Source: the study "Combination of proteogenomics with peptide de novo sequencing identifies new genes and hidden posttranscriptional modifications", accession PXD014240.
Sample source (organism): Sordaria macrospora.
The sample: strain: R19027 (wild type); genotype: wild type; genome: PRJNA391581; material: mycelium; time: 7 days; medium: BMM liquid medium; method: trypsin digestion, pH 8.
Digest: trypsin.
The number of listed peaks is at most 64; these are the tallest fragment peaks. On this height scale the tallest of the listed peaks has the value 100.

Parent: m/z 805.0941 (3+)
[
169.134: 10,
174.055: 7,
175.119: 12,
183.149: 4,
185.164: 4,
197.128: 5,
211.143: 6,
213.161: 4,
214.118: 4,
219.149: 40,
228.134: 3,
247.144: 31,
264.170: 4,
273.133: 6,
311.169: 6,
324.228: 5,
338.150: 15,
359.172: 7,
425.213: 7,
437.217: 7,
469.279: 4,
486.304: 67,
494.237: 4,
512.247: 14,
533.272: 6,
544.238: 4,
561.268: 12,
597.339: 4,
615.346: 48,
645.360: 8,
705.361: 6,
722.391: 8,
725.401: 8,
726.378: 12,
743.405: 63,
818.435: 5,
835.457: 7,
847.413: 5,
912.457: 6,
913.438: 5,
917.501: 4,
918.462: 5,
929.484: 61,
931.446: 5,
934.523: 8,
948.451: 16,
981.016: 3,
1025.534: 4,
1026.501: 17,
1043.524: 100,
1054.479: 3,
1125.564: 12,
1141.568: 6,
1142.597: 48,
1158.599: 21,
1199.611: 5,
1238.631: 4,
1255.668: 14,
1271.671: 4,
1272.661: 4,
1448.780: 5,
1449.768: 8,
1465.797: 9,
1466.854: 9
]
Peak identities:
- 175.119: y1
- 486.304: y4
- 615.346: y5
- 743.405: y6
- 929.484: y7
- 1043.524: y8
- 1142.597: y9
- 1255.668: y10
- 1465.797: y12
- 247.144: b2
- 437.217: b3
- 948.451: b8
- 1158.599: b10
- 1271.671: b11
- 469.279: y4-NH3
- 597.339: y5-H2O
- 725.401: y6-H2O
- 726.378: y6-NH3
- 912.457: y7-NH3
- 1026.501: y8-NH3
- 1125.564: y9-NH3
- 1448.780: y12-NH3
- 1141.568: b10-NH3
- 219.149: a2
- 169.134: internal-PV-CO
- 183.149: internal-PL-CO
- 185.164: internal-LV-CO
- 197.128: internal-PV
- 211.143: internal-PL
- 213.161: internal-LV
- 214.118: internal-VN
- 311.169: internal-PVN
- 324.228: internal-PLL
- 338.150: internal-FW(+3.99)
- 425.213: internal-PVNN
- 512.247: internal-PVNNS
Sequences that fit:
1) VFW(+3.99)PVNNSPLLVNWQEPTLR (90%)
Precursor mass error: +0.6 ppm; Explained intensity: 81%; Organism: Sordaria macrospora; Precursor neutral mass: 2412.260 Da